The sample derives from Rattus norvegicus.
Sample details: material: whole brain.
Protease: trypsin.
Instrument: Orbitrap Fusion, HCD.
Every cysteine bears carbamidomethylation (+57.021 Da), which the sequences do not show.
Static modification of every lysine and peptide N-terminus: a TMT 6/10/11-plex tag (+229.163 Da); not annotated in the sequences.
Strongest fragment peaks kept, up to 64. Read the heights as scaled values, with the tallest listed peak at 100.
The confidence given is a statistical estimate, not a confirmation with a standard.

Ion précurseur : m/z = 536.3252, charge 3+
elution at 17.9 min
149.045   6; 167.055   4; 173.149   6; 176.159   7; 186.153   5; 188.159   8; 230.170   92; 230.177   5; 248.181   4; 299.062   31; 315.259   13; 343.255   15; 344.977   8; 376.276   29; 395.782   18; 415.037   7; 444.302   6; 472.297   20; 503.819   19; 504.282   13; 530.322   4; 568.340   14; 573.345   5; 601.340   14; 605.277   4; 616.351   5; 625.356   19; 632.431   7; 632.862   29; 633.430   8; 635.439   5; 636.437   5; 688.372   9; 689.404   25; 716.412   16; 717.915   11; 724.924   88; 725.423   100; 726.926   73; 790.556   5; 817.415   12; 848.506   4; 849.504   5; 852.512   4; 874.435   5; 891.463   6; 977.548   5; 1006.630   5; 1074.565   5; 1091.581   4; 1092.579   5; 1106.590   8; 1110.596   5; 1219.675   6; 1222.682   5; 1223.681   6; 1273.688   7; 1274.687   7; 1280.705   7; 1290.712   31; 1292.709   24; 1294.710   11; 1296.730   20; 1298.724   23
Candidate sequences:
  LEESEGKK [99%]
Chemical formula: C62[13C]12H126N13[15N]3O22
Theoretical neutral mass: 1605.9546 Da
Error: -0.5 ppm
Matched intensity: 33%
Bond coverage: 7 of 7
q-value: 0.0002
Protein: Protein piccolo (Pclo, Q9JKS6)
Organism: Rattus norvegicus
Residues whose order the peaks leave open: none
Peak annotations:
m/z 230.170: tag ion
m/z 315.259: a1
m/z 343.255: b1
m/z 376.276: y1
m/z 395.782: y3^2+
m/z 444.302: a2
m/z 472.297: b2
m/z 503.819: y5^2+
m/z 530.322: p-H2O^3+
m/z 568.340: y6^2+
m/z 573.345: a3
m/z 601.340: b3
m/z 616.351: b7^2+
m/z 632.862: y7^2+
m/z 688.372: b4
m/z 790.556: y3
m/z 817.415: b5
m/z 874.435: b6
m/z 1006.630: y5